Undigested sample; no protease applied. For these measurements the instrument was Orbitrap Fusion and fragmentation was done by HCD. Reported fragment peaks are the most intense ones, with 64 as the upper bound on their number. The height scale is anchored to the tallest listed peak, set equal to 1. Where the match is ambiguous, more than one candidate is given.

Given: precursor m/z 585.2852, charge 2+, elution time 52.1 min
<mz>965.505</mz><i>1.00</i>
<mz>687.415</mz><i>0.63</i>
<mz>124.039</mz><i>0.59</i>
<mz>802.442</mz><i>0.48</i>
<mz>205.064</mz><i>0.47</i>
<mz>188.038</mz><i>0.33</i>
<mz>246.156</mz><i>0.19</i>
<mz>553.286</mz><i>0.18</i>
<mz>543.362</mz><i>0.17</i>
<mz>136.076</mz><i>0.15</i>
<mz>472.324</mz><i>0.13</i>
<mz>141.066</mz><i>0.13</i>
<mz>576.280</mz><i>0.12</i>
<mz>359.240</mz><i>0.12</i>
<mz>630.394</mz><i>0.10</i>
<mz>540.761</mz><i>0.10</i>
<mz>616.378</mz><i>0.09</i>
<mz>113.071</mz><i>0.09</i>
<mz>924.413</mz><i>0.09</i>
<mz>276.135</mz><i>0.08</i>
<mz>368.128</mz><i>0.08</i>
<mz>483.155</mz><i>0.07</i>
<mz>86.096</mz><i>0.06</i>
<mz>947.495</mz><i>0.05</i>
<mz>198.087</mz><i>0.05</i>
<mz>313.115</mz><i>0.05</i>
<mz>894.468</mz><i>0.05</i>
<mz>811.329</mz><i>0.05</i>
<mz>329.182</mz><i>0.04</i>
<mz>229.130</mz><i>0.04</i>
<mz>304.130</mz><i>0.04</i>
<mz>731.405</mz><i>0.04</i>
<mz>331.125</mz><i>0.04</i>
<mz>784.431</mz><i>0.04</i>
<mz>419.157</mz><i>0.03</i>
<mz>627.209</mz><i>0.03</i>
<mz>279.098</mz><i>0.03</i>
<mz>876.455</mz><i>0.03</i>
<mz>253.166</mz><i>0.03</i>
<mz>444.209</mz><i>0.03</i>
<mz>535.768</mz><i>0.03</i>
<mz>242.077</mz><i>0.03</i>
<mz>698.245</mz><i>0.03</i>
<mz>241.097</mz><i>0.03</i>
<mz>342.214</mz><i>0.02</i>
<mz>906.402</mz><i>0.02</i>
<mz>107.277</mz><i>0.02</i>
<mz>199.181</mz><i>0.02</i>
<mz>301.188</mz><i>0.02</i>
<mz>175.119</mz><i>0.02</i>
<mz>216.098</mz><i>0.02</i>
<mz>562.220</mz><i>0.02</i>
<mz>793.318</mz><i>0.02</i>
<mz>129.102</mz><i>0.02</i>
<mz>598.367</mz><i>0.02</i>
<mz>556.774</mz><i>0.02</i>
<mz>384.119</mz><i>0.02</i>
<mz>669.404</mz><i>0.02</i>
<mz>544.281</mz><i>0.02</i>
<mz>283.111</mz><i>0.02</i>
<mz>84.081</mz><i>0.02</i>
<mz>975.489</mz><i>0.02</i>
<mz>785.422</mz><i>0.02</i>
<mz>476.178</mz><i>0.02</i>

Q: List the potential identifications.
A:
1) GM(ox)YDGSALIRA (prob. 99%)

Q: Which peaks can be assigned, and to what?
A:
mz,ion
86.096,L/I immonium
136.076,Y immonium
141.066,b2-CH4SO
198.087,internal GSA-H2O
205.064,b2
216.098,internal GSA
229.130,y2-NH3
246.156,y2
279.098,internal YD
304.130,b3-CH4SO
329.182,internal GSAL
331.125,internal DGSA
342.214,y3-NH3
359.240,y3
368.128,b3
419.157,b4-CH4SO
472.324,y4
476.178,b5-CH4SO
483.155,b4
540.761,b10++
543.362,y5
553.286,precursor-CH4SO++
556.774,y10++
576.280,precursor-H2O++
627.209,b6
630.394,y6
669.404,y7-H2O
687.415,y7
698.245,b7
784.431,y8-H2O
785.422,y8-NH3
793.318,b8-H2O
802.442,y8
811.329,b8
906.402,b9-H2O
924.413,b9
947.495,y9-H2O
965.505,y9

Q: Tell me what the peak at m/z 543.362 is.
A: The peak at m/z 543.362 is assigned to y5, which represents the last 5 residues (ALIRA), charge 1+.

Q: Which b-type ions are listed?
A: b2, b3, b4, b6, b7, b8, b9 and b10.

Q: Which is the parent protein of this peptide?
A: Chromodomain-helicase-DNA-binding protein 4 (CHD4, Q14839), residues 1038 to 1048.

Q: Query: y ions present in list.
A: y2, y3, y4, y5, y6, y7, y8, y9 and y10.